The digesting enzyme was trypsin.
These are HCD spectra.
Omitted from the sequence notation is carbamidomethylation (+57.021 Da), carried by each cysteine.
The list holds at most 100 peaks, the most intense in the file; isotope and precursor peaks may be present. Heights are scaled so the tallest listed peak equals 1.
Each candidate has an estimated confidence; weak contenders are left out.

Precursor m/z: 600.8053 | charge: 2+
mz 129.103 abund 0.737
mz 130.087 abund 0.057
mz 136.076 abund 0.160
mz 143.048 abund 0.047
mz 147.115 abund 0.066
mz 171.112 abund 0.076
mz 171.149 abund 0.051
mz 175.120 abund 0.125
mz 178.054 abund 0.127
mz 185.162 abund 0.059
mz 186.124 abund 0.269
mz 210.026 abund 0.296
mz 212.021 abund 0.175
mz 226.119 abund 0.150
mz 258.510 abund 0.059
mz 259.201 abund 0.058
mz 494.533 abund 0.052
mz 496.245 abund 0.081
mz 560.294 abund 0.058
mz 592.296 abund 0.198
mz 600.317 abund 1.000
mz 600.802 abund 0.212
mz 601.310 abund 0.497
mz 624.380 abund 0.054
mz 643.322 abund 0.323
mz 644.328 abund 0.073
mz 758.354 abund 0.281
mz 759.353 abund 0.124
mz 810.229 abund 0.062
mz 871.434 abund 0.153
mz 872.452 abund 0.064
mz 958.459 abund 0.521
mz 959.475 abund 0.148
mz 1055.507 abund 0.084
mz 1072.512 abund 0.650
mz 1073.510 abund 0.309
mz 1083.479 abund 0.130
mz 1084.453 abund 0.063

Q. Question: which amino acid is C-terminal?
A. R, that is, arginine.

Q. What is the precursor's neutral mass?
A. With 1.00728 as the proton mass, (m/z − 1.00728) × 2 = 1199.596 Da.

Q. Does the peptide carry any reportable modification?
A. No, none.

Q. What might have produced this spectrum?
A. KNSIDFSYAR
Reliability: firm, 99%

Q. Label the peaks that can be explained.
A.
- 136.076: imm(Y)
- 175.120: y1
- 226.119: b2-17
- 496.245: y4
- 592.296: precursor-17^2
- 600.802: precursor^2
- 643.322: y5
- 644.328: y5 isotope
- 758.354: y6
- 759.353: y6 isotope
- 871.434: y7
- 958.459: y8
- 1072.512: y9
- 1073.510: y9 isotope

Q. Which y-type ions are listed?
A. y1, y4, y5, y6, y7, y8 and y9.

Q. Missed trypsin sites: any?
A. Total missed: 1 (after K1).